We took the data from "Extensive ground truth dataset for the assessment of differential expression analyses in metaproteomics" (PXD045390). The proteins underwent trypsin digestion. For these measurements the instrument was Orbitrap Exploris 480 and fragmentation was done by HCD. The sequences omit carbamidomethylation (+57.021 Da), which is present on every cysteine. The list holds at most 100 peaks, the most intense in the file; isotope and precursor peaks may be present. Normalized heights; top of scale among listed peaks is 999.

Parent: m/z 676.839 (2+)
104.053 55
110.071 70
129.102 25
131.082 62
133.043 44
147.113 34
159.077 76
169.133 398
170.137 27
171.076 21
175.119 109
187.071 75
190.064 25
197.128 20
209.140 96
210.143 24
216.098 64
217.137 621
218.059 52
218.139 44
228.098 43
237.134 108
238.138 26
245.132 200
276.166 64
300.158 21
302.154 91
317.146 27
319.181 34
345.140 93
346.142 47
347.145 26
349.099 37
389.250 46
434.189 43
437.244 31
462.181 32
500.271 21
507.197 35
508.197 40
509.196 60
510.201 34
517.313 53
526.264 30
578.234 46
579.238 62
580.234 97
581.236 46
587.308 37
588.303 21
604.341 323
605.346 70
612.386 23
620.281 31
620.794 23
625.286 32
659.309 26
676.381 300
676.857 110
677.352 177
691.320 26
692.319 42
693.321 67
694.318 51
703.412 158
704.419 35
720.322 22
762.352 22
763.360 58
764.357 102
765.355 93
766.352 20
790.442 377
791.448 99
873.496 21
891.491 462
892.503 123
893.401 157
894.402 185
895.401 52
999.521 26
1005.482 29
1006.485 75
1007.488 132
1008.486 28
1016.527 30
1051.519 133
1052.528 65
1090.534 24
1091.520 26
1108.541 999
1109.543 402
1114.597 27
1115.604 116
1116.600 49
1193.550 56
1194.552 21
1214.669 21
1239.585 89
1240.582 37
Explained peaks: 1108.541 = y10, 217.137 = a2, 891.491 = y8, 1109.543 = y10 iso1, 790.442 = y7, 604.341 = y5, 245.132 = b2, 703.412 = y6, 1051.519 = y9, 175.119 = y1, 791.448 = y7 iso1, 302.154 = b3, 1239.585 = y11, 605.346 = y5 iso1, 1052.528 = y9 iso1, 216.098 = internal-SQ, 276.166 = y2, 104.053 = immonium M, 517.313 = y4, 218.059 = internal-GC, 389.250 = y3, 133.043 = immonium C(cam), 218.139 = a2 iso1, 434.189 = a4, 1240.582 = y11 iso1, 349.099 = internal-MGC, 704.419 = y6 iso1, 462.181 = b4, 437.244 = y8-H2O++, 526.264 = y9++, 1091.520 = y10-NH3, 190.064 = internal-GC-CO, 1090.534 = y10-H2O
ID: LMGCTSVSQLTR (confident)
PTMs: only the fixed ones
Theoretical neutral mass: 1351.6588 Da
Bond coverage: 11 of 11
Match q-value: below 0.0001
Observed mass: 1351.663 Da
Stretches of unproven order: none